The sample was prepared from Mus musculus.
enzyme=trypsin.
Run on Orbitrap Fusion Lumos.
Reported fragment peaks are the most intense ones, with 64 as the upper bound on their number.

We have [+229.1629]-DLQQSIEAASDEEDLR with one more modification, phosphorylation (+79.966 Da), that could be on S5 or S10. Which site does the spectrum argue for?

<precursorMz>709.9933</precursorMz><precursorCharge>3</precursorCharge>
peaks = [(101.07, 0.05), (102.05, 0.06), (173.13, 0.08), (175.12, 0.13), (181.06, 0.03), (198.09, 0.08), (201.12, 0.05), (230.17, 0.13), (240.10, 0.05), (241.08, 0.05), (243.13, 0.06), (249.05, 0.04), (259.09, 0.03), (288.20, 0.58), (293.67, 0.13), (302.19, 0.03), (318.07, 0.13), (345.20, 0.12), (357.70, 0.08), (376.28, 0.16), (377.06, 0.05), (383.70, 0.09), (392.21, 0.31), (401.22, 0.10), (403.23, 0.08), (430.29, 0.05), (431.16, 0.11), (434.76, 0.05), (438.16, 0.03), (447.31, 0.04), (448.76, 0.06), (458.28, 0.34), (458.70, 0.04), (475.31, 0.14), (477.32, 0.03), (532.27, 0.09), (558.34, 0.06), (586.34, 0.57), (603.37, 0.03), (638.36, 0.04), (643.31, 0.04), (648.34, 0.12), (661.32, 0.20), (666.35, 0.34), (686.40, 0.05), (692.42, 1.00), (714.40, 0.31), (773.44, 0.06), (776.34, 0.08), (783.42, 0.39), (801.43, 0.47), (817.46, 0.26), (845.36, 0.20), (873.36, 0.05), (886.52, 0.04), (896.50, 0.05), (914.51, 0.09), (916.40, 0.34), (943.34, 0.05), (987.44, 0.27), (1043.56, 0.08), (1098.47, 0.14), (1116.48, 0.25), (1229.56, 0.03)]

For b5+ at 801.43, b6+ at 914.51 and b7+ at 1043.56, S10 gives a match and placement on S5 gives none. site: S10 | peptide: [+229.1629]-DLQQSIEAAS[+79.9663]DEEDLR.

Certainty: 99%
Explained peaks: y2+ 288.20, b3+ 586.34, b5+ 801.43, b5-H2O+ 783.42, b2+ 458.28, y8-H3PO4+ 916.40, b4+ 714.40, y9-H3PO4+ 987.44, y10-H3PO4+ 1116.48, y5+ 661.32, y7-H3PO4+ 845.36, y1+ 175.12, intact tag 230.17, b1+ 345.20, b6+ 914.51, y4+ 532.27, y6+ 776.34, b7+ 1043.56, y3+ 403.23, int. SI-CO 173.13, Imm-E 102.05, a5+ 773.44, int. IE 243.13, a3+ 558.34, Imm-Q 101.07, a4+ 686.40, int. EE-H2O 241.08, b6-H2O+ 896.50, int. SI 201.12, y7+ 943.34, a2+ 430.29, y8-H3PO4++ 458.70, y5-H2O+ 643.31, a6+ 886.52, int. EE 259.09, y11-H3PO4+ 1229.56